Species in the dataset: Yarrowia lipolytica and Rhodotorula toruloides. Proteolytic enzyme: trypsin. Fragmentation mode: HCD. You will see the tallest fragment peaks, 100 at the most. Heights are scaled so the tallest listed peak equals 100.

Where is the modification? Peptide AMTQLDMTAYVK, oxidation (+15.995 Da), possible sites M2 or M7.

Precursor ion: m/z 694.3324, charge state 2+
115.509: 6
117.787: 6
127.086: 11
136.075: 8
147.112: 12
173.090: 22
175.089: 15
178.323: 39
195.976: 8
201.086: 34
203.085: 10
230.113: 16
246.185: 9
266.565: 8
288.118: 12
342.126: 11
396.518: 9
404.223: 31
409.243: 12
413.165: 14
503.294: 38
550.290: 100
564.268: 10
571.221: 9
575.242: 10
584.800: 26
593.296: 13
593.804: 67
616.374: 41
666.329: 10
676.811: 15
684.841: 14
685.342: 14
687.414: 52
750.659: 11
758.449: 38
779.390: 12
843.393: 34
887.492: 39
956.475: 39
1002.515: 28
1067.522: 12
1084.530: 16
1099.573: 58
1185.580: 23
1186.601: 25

The site turns out to be M7: AMTQLDM[Oxidation]TAYVK. Judged by y7 at 843.393, y8 at 956.475 and y10 at 1185.580, the fit is to M7 and not to M2.

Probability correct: 0.99
Peak identities: 136.075 (immonium Y); 147.112 (y1); 175.089 (a2); 203.085 (b2); 246.185 (y2); 409.243 (y3); 593.296 (y10(2+)); 779.390 (y7-CH4SO); 843.393 (y7); 956.475 (y8); 1084.530 (y9); 1185.580 (y10)